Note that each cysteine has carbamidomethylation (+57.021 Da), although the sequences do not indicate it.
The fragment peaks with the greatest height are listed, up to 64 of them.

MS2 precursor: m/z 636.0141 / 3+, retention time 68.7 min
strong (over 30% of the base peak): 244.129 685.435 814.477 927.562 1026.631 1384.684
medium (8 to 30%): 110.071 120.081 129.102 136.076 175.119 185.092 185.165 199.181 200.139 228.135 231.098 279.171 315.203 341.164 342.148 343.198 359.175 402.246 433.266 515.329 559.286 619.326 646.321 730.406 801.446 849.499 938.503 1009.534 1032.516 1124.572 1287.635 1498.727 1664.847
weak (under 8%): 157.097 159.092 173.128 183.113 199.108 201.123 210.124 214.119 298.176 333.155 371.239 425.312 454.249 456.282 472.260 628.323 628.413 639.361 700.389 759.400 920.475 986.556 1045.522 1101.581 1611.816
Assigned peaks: 110.07 is imm(H); 120.08 is imm(F); 175.12 is y1; 639.36 is y5; 849.50 is y7; 920.48 is b8; 986.56 is y8; 1101.58 is y9; 1664.85 is y14
Hits:
1. KLTTDFVDHPLFAVFR [strong]
PTMs: none | Formula: C91H136N22O23 | Monoisotopic mass: 1905.0149 Da | Explained intensity: 10% | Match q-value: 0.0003 | Order taken from the database: K1-L2, T3-V7, P10-L11, F12-F15

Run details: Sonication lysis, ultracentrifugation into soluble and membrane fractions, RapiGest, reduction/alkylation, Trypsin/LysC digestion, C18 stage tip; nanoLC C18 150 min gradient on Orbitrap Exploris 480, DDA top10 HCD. The protease here was trypsin. Spectra were acquired on Orbitrap Exploris 480.